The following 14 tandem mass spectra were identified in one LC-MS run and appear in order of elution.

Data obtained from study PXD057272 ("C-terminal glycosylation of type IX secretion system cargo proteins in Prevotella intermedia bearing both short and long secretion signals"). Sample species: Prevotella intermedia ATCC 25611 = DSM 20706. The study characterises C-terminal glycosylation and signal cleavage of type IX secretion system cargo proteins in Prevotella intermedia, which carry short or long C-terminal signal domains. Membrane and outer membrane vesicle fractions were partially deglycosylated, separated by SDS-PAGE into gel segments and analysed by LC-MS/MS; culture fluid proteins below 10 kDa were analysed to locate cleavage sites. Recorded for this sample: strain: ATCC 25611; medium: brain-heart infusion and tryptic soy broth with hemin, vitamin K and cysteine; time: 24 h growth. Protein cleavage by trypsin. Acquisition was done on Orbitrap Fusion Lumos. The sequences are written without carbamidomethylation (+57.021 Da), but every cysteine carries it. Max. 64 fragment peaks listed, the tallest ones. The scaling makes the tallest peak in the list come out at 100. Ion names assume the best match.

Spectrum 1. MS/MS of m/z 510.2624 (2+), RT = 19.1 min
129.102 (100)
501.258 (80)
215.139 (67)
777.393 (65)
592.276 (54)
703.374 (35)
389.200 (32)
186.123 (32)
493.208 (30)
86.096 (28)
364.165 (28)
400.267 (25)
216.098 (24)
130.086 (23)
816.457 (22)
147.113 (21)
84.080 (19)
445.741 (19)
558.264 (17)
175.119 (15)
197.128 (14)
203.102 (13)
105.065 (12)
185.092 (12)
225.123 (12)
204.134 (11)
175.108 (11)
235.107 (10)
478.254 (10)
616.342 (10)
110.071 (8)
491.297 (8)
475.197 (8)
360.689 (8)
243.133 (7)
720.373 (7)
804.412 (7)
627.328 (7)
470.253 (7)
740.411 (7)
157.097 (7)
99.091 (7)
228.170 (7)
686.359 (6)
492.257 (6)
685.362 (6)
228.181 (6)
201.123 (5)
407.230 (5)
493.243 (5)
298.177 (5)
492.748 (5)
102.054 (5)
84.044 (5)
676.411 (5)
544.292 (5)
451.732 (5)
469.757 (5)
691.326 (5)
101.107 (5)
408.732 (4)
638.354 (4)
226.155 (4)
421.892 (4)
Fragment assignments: E-18 immonium = 84.044 | K-17 immonium = 84.080 | L/I immonium = 86.096 | K immonium = 101.107 | a1 = 102.054 | y1-18 = 129.102 | y1-17 = 130.086 | y1 = 147.113 | y2-18 = 186.123 | y2 = 204.134 | a2 = 215.139 | b2-18 = 225.123 | internal KV = 228.170 | b2 = 243.133 | y6^2 = 360.689 | y3 = 364.165 | y7^2 = 389.200 | y8^2 = 445.741 | y4-18 = 475.197 | y4 = 493.208 | prec-18^2 = 501.258 | y5 = 592.276 | b6-18 = 638.354 | y6 = 720.373 | y7 = 777.393
Ranked matches:
  ELGKVECGK (0.99)
Theoretical neutral mass: 1018.5117 Da
Bonds covered: 8 of 8
Observed mass: 1018.510 Da
Order not fixed by the main ion series: none
Further peaks fit a co-eluting peptide: TTLSTDPKR (2+, m/z 509.78): y1 = 175.119 | b2 = 203.102 | y3 = 400.267 | y5 = 616.342 | y6 = 703.374 | y7 = 816.457

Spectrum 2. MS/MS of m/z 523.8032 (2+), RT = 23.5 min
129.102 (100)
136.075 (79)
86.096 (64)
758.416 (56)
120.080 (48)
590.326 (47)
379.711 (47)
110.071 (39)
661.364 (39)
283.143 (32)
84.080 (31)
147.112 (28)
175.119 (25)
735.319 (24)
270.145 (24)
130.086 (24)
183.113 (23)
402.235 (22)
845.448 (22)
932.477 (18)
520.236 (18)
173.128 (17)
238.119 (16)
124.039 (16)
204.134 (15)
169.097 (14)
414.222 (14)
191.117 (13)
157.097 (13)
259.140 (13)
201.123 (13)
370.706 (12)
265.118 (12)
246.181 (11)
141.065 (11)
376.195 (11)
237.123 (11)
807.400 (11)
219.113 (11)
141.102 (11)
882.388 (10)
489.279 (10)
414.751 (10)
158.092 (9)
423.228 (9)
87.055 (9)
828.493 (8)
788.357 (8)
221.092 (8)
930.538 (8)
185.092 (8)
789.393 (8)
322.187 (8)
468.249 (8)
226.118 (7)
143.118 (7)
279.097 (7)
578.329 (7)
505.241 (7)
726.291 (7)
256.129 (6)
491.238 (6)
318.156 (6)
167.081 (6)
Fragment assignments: K-17 immonium = 84.080 | L/I immonium = 86.096 | N immonium = 87.055 | F immonium = 120.080 | y1-18 = 129.102 | y1-17 = 130.086 | y1 = 147.112 | a2 = 191.117 | y2 = 204.134 | b2 = 219.113 | y4 = 402.235 | y8^2 = 414.751 | y8 = 828.493
Ranked matches:
  FANAKIPTGK (0.90)
Theoretical neutral mass: 1045.5920 Da
Bonds covered: 4 of 9
Observed mass: 1045.592 Da
Order not fixed by the main ion series: F1-A2, N3-I6, P7-T8
Further peaks fit a co-eluting peptide: LSSPATLNSR (2+, m/z 523.28): y1 = 175.119 | b2 = 201.123 | y3 = 376.195 | y4 = 489.279 | y5 = 590.326 | y6 = 661.364 | y7 = 758.416 | y8 = 845.448 | y9 = 932.477

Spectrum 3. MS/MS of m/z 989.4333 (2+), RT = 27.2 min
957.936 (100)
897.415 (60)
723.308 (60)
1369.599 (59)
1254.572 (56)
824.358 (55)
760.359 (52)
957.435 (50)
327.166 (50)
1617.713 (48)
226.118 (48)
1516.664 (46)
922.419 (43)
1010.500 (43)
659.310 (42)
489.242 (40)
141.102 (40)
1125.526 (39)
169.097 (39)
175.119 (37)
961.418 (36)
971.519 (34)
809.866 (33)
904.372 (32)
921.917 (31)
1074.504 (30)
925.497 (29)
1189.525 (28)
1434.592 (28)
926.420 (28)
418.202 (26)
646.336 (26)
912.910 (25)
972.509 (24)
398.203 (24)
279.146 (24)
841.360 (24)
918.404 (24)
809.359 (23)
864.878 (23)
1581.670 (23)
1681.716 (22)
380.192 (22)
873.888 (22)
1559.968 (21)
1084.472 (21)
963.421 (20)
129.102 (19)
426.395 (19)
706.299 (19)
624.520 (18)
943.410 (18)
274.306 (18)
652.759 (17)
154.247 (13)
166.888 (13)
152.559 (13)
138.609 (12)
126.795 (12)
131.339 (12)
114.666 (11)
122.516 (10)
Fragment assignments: a2 = 141.102 | b2 = 169.097 | y1 = 175.119 | b3-18 = 279.146 | internal PQT = 327.166 | b4-18 = 380.192 | b4 = 398.203 | y4 = 418.202 | y5 = 489.242 | y7-64 = 659.310 | y7 = 723.308 | y8-64 = 760.359 | b15^2 = 809.359 | b15^2 isotope = 809.866 | y8 = 824.358 | y15^2 = 841.360 | y9-64 = 897.415 | b8 = 904.372 | y9-18 = 943.410 | prec-64^2 = 957.435 | prec-64^2 isotope = 957.936 | y9 = 961.418 | y10-64 = 1010.500 | y10 = 1074.504 | y11-64 = 1125.526 | y11 = 1189.525 | y12-64 = 1254.572 | y13-64 = 1369.599 | y14-64 = 1516.664 | y15-64 = 1617.713 | y15 = 1681.716
Ranked matches:
  APQTFDEDLHTSM[+15.9949]AGGER (0.99)
Theoretical neutral mass: 1976.8534 Da
Bonds covered: 12 of 17
Observed mass: 1976.852 Da
Order not fixed by the main ion series: A1-P2, F5-E7, S12-M13, G16-E17

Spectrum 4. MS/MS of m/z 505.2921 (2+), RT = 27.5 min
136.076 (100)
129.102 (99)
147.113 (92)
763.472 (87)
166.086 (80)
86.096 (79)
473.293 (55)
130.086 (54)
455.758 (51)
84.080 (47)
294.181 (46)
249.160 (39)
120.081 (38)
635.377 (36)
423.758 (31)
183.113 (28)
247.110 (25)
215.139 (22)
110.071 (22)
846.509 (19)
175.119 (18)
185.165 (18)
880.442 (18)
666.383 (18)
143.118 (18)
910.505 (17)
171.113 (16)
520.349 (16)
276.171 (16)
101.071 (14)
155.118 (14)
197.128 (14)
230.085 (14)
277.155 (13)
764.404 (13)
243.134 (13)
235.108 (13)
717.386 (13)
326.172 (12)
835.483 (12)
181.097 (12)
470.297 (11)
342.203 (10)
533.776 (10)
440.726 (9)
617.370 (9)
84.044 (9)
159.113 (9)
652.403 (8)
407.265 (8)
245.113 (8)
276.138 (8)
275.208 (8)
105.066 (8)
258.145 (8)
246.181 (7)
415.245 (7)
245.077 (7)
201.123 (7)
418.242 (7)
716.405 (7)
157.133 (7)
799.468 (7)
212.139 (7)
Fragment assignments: K-17 immonium = 84.080 | L/I immonium = 86.096 | F immonium = 120.081 | y1-18 = 129.102 | y1-17 = 130.086 | y1 = 147.113 | b2-64 = 183.113 | b2 = 247.110 | y2-18 = 276.171 | y2-17 = 277.155 | y2 = 294.181 | internal DLL = 342.203 | y3 = 407.265 | y7-64^2 = 423.758 | y7^2 = 455.758 | internal KDLL = 470.297 | prec-64^2 = 473.293 | y4 = 520.349 | y5-18 = 617.370 | y5 = 635.377 | b6-64 = 652.403 | b6 = 716.405 | y6 = 763.472 | b7-64 = 799.468 | y7-64 = 846.509 | y7 = 910.505
Ranked matches:
  VM[+15.9949]KDLLFK (0.99)
Theoretical neutral mass: 1008.5678 Da
Bonds covered: 7 of 7
Observed mass: 1008.570 Da
Order not fixed by the main ion series: none

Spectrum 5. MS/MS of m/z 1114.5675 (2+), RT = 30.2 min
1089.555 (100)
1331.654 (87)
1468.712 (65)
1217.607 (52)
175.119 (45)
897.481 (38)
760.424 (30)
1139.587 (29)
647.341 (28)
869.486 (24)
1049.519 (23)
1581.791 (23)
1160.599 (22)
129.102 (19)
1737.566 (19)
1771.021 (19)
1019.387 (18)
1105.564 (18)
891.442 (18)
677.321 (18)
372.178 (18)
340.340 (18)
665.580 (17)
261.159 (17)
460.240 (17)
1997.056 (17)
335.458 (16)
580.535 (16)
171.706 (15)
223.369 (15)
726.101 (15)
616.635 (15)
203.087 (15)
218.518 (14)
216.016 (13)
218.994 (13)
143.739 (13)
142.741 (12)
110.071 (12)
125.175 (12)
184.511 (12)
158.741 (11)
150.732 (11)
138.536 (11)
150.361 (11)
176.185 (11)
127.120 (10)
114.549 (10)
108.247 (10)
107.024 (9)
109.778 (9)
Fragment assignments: H immonium = 110.071 | y1 = 175.119 | internal FI = 261.159 | internal IEE = 372.178 | b5 = 647.341 | y6 = 677.321 | b6 = 760.424 | a7 = 869.486 | y8 = 891.442 | b7 = 897.481 | y10 = 1089.555 | prec-18^2 = 1105.564 | b10 = 1139.587 | y11 = 1160.599 | y12 = 1217.607 | y13 = 1331.654 | y14 = 1468.712 | y15 = 1581.791
Ranked matches:
  KFIEELHNGAPTTITNTGER (0.90)
Theoretical neutral mass: 2227.1233 Da
Bonds covered: 9 of 19
Source protein: Uncharacterized protein (CUB97_09345, A0A2M8MB78)
Species: Prevotella intermedia
Observed mass: 2227.120 Da
Order not fixed by the main ion series: K1-E5, P11-T12, T13-I14, T15-E19

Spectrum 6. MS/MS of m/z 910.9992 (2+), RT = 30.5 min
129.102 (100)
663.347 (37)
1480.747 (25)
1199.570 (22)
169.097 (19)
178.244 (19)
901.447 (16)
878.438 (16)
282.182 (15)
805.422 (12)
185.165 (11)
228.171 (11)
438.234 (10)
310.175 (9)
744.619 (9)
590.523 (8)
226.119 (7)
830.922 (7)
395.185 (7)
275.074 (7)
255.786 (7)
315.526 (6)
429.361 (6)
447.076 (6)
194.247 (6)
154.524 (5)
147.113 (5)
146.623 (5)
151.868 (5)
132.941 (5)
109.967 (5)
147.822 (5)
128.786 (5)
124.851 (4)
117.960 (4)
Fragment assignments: y1-18 = 129.102 | y1 = 147.113 | a2 = 185.165 | internal PAI = 282.182 | y2 = 310.175 | y3 = 438.234 | y5 = 663.347 | y7 = 878.438 | y10 = 1199.570 | y13 = 1480.747
Ranked matches:
  IVKPAISYATNPQQYK (0.90)
Theoretical neutral mass: 1819.9832 Da
Bonds covered: 7 of 15
Observed mass: 1819.984 Da
Order not fixed by the main ion series: I1-K3, P4-I6, S7-A9, T10-N11, P12-Q13

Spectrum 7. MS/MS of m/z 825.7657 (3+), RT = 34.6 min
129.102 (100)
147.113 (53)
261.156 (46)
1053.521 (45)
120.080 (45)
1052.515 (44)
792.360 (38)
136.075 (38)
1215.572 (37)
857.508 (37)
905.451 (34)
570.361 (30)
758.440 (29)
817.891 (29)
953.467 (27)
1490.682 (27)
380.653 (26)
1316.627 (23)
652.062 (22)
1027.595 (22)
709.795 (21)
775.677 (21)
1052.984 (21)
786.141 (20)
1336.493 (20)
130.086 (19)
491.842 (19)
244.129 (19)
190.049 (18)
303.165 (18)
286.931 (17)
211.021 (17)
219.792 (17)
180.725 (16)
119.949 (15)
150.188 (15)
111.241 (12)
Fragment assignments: F immonium = 120.080 | y1-18 = 129.102 | y1-17 = 130.086 | Y immonium = 136.075 | y1 = 147.113 | y2-17 = 244.129 | y2 = 261.156 | internal SSK = 303.165 | y5 = 570.361 | y7 = 758.440 | b6 = 792.360 | y8 = 857.508 | b7 = 905.451 | b16^2 = 953.467 | b8 = 1052.515 | b8 isotope = 1053.521 | b9 = 1215.572 | b10 = 1316.627 | b12 = 1490.682
Ranked matches:
  ETNRYQIFYTSSKVTSPIVNK (0.99)
Theoretical neutral mass: 2474.2805 Da
Bonds covered: 11 of 20
Observed mass: 2474.275 Da
Order not fixed by the main ion series: E1-Q6, T15-S16, P17-V19

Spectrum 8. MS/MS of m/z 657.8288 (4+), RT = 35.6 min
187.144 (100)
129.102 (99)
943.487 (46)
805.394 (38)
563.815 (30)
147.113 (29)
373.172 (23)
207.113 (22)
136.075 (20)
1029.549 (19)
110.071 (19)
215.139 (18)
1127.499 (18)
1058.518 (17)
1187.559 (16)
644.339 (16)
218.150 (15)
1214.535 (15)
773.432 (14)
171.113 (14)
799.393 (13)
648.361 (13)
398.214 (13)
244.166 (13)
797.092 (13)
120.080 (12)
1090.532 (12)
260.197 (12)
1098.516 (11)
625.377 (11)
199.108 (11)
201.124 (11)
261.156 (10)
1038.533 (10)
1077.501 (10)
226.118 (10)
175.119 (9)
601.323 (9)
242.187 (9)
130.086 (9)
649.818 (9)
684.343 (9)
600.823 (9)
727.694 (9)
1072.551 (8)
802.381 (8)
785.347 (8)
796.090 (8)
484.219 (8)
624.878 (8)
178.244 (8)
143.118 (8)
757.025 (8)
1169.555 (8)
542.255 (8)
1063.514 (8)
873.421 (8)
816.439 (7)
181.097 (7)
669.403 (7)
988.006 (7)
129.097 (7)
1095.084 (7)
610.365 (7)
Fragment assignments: H immonium = 110.071 | F immonium = 120.080 | y1-18 = 129.102 | y1-17 = 130.086 | Y immonium = 136.075 | y1 = 147.113 | a2 = 187.144 | b2 = 215.139 | y2 = 261.156 | y3 = 398.214 | y10^2 = 600.823 | y10^2 isotope = 601.323 | y5 = 610.365 | y11^2 = 644.339 | y17^3 = 684.343 | y6 = 773.432 | y20^3 = 805.394 | y18^2 = 1090.532
Ranked matches:
  TLSFESYRDLESPSDKYLVHNK (0.90)
Theoretical neutral mass: 2627.2867 Da
Bonds covered: 10 of 21
Observed mass: 2627.286 Da
Order not fixed by the main ion series: T1-L2, S3-F4, S6-E11, P13-K16, L18-V19

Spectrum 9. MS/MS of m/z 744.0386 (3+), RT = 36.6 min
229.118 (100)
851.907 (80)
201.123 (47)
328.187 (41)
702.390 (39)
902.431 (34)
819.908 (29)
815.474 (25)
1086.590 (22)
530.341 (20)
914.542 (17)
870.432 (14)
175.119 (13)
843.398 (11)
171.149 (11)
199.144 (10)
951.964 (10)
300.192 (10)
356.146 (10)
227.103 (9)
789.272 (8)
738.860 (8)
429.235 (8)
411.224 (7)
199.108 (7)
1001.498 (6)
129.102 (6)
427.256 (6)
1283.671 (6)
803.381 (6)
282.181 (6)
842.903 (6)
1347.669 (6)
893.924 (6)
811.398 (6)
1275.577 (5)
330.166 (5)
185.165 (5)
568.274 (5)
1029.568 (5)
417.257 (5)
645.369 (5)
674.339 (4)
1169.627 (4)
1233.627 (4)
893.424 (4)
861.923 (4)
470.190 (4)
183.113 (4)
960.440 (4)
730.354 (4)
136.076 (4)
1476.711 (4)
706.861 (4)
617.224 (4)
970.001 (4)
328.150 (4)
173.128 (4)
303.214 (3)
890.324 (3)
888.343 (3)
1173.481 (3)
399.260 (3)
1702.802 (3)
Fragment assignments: internal VV-28 = 171.149 | y1 = 175.119 | internal TP = 199.108 | internal VV = 199.144 | a2 = 201.123 | internal PE = 227.103 | b2 = 229.118 | a3 = 300.192 | y2 = 303.214 | internal TPE = 328.150 | b3 = 328.187 | internal PEE = 356.146 | a4 = 399.260 | y3 = 417.257 | b4 = 427.256 | internal EVVT = 429.235 | internal PEEN = 470.190 | y4 = 530.341 | internal PEENM[+15.9949] = 617.224 | y5 = 645.369 | y12^2 = 674.339 | y6 = 702.390 | y13-64^2 = 706.861 | y13^2 = 738.860 | y14^2 = 803.381 | y7 = 815.474 | y15-64^2 = 819.908 | y15-18^2 = 842.903 | y15-17^2 = 843.398 | y15^2 = 851.907 | y16-64^2 = 870.432 | y16-18^2 = 893.424 | y16-17^2 = 893.924 | y16^2 = 902.431 | y8 = 914.542 | y17^2 = 951.964 | y18^2 = 1001.498 | y9 = 1029.568 | y10 = 1086.590 | y11-64 = 1169.627 | y11 = 1233.627 | y12-64 = 1283.671 | y12 = 1347.669 | y13 = 1476.711 | y15 = 1702.802
Ranked matches:
  VEVVTPEENM[+15.9949]GDVIGDLNKR (0.99)
Theoretical neutral mass: 2229.0947 Da
Bonds covered: 18 of 19
Source protein: Elongation factor G (fusA, A0A0S3UJJ2)
Species: Prevotella intermedia
Observed mass: 2229.094 Da
Order not fixed by the main ion series: V1-E2

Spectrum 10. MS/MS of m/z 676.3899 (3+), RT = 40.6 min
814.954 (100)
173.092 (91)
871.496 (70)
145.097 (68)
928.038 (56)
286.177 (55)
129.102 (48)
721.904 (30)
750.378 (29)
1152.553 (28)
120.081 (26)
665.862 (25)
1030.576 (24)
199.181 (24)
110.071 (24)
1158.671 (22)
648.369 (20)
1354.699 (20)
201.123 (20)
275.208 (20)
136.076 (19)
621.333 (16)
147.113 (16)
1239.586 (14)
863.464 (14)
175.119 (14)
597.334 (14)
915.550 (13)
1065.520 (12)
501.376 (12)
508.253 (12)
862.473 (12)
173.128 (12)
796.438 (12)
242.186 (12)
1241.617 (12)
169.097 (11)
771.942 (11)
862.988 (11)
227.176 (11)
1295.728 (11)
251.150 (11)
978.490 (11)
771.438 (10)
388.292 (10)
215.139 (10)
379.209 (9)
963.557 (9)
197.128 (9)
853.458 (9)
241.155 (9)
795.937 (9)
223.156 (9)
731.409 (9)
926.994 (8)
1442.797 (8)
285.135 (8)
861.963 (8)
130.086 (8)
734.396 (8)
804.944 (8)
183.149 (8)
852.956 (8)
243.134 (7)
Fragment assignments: H immonium = 110.071 | F immonium = 120.081 | y1-18 = 129.102 | y1-17 = 130.086 | a2 = 145.097 | y1 = 147.113 | b2 = 173.092 | internal LI-28 = 199.181 | internal LE-28 = 215.139 | internal LI = 227.176 | internal LK = 242.186 | internal LE = 243.134 | y2 = 275.208 | internal FH = 285.135 | b3 = 286.177 | y3 = 388.292 | y4 = 501.376 | y11^2 = 648.369 | y12^2 = 721.904 | y13^2 = 771.438 | y13^2 isotope = 771.942 | y14^2 = 814.954 | y15-17^2 = 862.988 | y15^2 = 871.496 | y8 = 915.550 | y16^2 = 928.038 | y17^2 = 963.557 | y9 = 1030.576 | y10 = 1158.671 | y11 = 1295.728 | y12 = 1442.797
Ranked matches:
  TALISVFHKDGLEDILKK (0.99)
Theoretical neutral mass: 2026.1463 Da
Bonds covered: 14 of 17
Observed mass: 2026.148 Da
Order not fixed by the main ion series: G11-D14
Further peaks fit a co-eluting peptide: LSSSDIEIEGFR (2+, m/z 676.84): y1 = 175.119 | b2 = 201.123 | y3 = 379.209 | y4 = 508.253 | y5 = 621.333 | y6 = 750.378 | y7 = 863.464 | y8 = 978.490 | y9 = 1065.520 | y10 = 1152.553 | y11 = 1239.586

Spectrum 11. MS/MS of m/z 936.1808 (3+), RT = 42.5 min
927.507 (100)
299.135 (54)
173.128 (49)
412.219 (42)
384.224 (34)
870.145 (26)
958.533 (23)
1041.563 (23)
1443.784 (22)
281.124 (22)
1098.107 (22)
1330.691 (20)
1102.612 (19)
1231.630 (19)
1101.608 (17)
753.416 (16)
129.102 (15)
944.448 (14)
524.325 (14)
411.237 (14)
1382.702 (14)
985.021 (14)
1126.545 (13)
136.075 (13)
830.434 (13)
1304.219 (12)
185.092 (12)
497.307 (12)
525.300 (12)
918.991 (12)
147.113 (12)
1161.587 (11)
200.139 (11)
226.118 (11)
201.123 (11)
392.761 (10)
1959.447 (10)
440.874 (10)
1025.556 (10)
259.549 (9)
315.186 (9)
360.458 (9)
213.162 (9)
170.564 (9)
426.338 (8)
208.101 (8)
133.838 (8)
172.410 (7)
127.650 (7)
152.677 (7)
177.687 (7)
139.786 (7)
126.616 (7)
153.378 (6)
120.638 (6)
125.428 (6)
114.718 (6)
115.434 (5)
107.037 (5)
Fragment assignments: y1-18 = 129.102 | y1 = 147.113 | a2 = 173.128 | b2 = 201.123 | internal PSN-18 = 281.124 | internal PSN = 299.135 | internal PQGK = 411.237 | internal IPSN = 412.219 | internal PSNIL = 525.300 | y17-17^2 = 918.991 | y17^2 = 927.507 | y8 = 958.533 | y18^2 = 985.021 | y19^2 = 1041.563 | y20^2 = 1098.107 | y11 = 1231.630 | y12 = 1330.691 | y13 = 1443.784
Ranked matches:
  SIPSNILLDPQGKIVASDLRGEDLQK (0.90)
Theoretical neutral mass: 2805.5236 Da
Bonds covered: 10 of 25
Observed mass: 2805.521 Da
Order not fixed by the main ion series: S1-I2, P3-I6, P10-K13, A16-D18, L19-Q25

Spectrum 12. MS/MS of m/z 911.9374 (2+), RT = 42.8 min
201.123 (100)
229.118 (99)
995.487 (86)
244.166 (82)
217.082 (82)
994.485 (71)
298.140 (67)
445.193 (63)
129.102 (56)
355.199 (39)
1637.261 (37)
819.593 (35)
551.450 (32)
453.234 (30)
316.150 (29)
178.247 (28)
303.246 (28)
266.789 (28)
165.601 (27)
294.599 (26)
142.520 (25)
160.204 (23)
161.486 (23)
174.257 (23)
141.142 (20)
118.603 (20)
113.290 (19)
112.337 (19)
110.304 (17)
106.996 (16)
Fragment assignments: y1-18 = 129.102 | a2 = 201.123 | internal SE = 217.082 | b2 = 229.118 | y2 = 244.166 | b3-18 = 298.140 | b3 = 316.150 | y3-18 = 355.199 | b4 = 445.193 | y9 = 994.485 | y9 isotope = 995.487
Ranked matches:
  DLSEIDGVSGTVNYEPK (0.90)
Theoretical neutral mass: 1821.8632 Da
Bonds covered: 5 of 16
Observed mass: 1821.860 Da
Order not fixed by the main ion series: D1-L2, I5-V8, S9-E15, P16-K17

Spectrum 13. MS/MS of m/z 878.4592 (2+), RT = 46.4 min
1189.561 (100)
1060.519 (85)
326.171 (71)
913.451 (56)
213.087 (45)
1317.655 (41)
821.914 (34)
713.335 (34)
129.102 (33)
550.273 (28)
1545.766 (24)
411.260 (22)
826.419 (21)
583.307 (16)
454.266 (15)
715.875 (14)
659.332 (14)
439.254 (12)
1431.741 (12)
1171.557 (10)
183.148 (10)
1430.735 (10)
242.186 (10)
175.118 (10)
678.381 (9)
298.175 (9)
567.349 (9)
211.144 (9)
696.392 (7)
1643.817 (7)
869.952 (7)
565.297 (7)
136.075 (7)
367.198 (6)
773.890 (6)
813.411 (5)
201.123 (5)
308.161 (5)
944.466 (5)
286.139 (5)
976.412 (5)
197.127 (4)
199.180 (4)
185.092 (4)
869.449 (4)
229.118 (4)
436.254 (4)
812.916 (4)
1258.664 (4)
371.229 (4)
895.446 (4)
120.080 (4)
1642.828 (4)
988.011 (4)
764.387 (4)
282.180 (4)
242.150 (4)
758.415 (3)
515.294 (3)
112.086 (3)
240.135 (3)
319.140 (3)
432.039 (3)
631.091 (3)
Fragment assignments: R-17 immonium = 112.086 | F immonium = 120.080 | Y immonium = 136.075 | y1 = 175.118 | a2 = 183.148 | internal PD-28 = 185.092 | internal SL = 201.123 | b2 = 211.144 | internal PD = 213.087 | internal DL = 229.118 | internal LK = 242.186 | a3 = 298.175 | b3-18 = 308.161 | internal GGGF = 319.140 | b3 = 326.171 | internal LKE = 371.229 | a4 = 411.260 | b4 = 439.254 | internal PDLK = 454.266 | y6 = 550.273 | b5 = 567.349 | internal PDLKE = 583.307 | y12^2 = 659.332 | b6-18 = 678.381 | b6 = 696.392 | y7 = 713.335 | y13^2 = 715.875 | y14-18^2 = 764.387 | y15-18^2 = 812.916 | y15-18^2 isotope = 813.411 | y15^2 = 821.914 | y8 = 826.419 | prec-18^2 = 869.449 | prec-18^2 isotope = 869.952 | y9-18 = 895.446 | y9 = 913.451 | y10 = 1060.519 | y11-18 = 1171.557 | y11 = 1189.561 | y12 = 1317.655 | y13 = 1430.735 | y13 isotope = 1431.741 | y14 = 1545.766 | y15 = 1642.828 | y15 isotope = 1643.817
Ranked matches:
  IPDLKEFSLYGGGFGR (0.99)
Theoretical neutral mass: 1754.8992 Da
Bonds covered: 11 of 15
Observed mass: 1754.904 Da
Order not fixed by the main ion series: G11-G15

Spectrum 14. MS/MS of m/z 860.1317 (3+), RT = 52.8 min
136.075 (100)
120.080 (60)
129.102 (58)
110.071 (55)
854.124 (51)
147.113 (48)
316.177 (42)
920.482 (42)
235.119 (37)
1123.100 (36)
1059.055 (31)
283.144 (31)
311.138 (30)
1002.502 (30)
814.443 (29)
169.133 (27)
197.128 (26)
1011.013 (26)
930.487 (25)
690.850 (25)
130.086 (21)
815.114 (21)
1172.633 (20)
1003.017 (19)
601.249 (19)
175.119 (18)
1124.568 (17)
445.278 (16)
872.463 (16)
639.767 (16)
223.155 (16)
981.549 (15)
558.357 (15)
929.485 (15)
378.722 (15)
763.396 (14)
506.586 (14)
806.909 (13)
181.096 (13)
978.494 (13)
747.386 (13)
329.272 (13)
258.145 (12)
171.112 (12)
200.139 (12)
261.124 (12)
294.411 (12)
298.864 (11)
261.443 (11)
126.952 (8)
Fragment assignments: H immonium = 110.071 | F immonium = 120.080 | y1-18 = 129.102 | y1-17 = 130.086 | Y immonium = 136.075 | y1 = 147.113 | internal PV-28 = 169.133 | internal AV = 171.112 | internal PV = 197.128 | b2 = 235.119 | b3-18 = 316.177 | y4 = 445.278 | y5 = 558.357 | b14-18^2 = 806.909 | y21^3 = 814.443 | prec-18^3 = 854.124 | b15^2 = 872.463 | b16-18^2 = 920.482 | b16^2 = 929.485 | b17-17^2 = 1002.502 | b17^2 = 1011.013 | b18-17^2 = 1059.055 | y19^2 = 1123.100 | y20^2 = 1172.633
Ranked matches:
  HPVFHAEDRLVSELLNYIQAVK (0.90)
Theoretical neutral mass: 2577.3704 Da
Bonds covered: 8 of 21
Observed mass: 2577.373 Da
Order not fixed by the main ion series: F4-L15, Q19-V21